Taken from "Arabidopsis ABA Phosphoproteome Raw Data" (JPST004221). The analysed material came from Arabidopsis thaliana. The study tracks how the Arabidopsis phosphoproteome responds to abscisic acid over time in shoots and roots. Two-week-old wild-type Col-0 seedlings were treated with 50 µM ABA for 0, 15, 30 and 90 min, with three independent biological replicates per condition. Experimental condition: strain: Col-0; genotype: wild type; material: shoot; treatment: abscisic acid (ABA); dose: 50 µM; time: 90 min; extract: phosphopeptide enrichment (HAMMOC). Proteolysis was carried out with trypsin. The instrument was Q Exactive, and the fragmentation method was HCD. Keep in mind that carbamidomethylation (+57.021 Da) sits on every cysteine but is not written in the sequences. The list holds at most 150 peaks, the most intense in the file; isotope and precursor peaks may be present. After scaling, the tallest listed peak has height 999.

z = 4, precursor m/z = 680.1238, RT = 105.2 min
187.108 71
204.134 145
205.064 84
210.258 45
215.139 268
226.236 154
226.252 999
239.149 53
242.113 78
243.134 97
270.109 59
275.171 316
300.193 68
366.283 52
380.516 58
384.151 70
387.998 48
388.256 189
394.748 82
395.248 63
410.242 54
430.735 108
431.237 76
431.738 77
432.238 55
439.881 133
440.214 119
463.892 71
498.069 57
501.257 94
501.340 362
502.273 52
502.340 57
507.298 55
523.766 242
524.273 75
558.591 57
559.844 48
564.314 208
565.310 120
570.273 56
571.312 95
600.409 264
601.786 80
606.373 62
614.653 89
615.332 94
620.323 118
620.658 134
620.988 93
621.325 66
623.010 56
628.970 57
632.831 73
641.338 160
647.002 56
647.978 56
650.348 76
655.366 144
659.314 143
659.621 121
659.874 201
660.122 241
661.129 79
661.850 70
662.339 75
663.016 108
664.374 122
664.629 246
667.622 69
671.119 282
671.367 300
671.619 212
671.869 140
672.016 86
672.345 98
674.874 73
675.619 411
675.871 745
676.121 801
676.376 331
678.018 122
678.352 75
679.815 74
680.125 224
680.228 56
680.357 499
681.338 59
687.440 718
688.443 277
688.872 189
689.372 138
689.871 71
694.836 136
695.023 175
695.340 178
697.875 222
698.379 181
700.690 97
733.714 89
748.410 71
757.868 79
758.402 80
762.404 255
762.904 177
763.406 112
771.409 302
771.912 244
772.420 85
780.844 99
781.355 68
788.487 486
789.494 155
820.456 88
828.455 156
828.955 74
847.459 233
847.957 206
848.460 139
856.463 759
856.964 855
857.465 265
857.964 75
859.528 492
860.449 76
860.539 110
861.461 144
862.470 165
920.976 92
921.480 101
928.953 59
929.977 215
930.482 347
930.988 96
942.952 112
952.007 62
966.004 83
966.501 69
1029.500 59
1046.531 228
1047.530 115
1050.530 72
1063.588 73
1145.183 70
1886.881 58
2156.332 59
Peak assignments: 204.13 = y2 +GK | 275.17 = y3 +A | 388.26 = y4 +I | 501.34 = y5 +I | 600.41 = y6 +V | 687.44 = y7 +S | 788.49 = y8 +T | 394.75 = y8++ | 859.53 = y9 +A | 1063.59 = y11 +GM(+15.99) | 243.13 = b2 +EI | 641.34 = b12++ | 697.88 = b13++ +L | 771.41 = b14++ +F | 856.46 = b16++ +LG | 571.31 = b16+++ | 929.98 = b17++ +M(+15.99) | 620.32 = b17+++ | 187.11 = y2-NH3 | 410.24 = b4-H2O | 688.87 = b13-H2O++ | 762.40 = b14-H2O++ | 847.46 = b16-H2O++ | 920.98 = b17-H2O++ | 1050.53 = b20-H2O++ | 215.14 = a2 | 675.62 = precursor-H2O++++ | 675.87 = precursor-NH3++++ | 680.13 = precursor++++ | 205.06 = internal GM(+15.99) | 300.19 = internal SVI | 395.25 = y8++ isotope | 502.34 = y5 isotope | 620.66 = b17+++ isotope | 620.99 = b17+++ 2nd isotope | 621.33 = b17+++ 3rd isotope | 676.12 = precursor-NH3++++ isotope | 676.38 = precursor-NH3++++ 2nd isotope | 688.44 = y7 isotope | 689.37 = b13-H2O++ isotope | 689.87 = b13-H2O++ 2nd isotope | 698.38 = b13++ isotope | 762.90 = b14-H2O++ isotope | 763.41 = b14-H2O++ 2nd isotope | 771.91 = b14++ isotope | 772.42 = b14++ 2nd isotope | 789.49 = y8 isotope | 847.96 = b16-H2O++ isotope | 848.46 = b16-H2O++ 2nd isotope | 856.96 = b16++ isotope | 857.47 = b16++ 2nd isotope | 857.96 = b16++ 3rd isotope | 860.54 = y9 isotope | 921.48 = b17-H2O++ isotope | 930.48 = b17++ isotope | 930.99 = b17++ 2nd isotope
Candidates:
  EIGKFQGVVEHGLFLGM(+15.99)ATSVIIAGK | very high
PTMs: oxidation on M17
Molecular formula: C124H201N31O35S
Theoretical neutral mass: 2716.4622 Da
Cleavages seen: 14 of 25
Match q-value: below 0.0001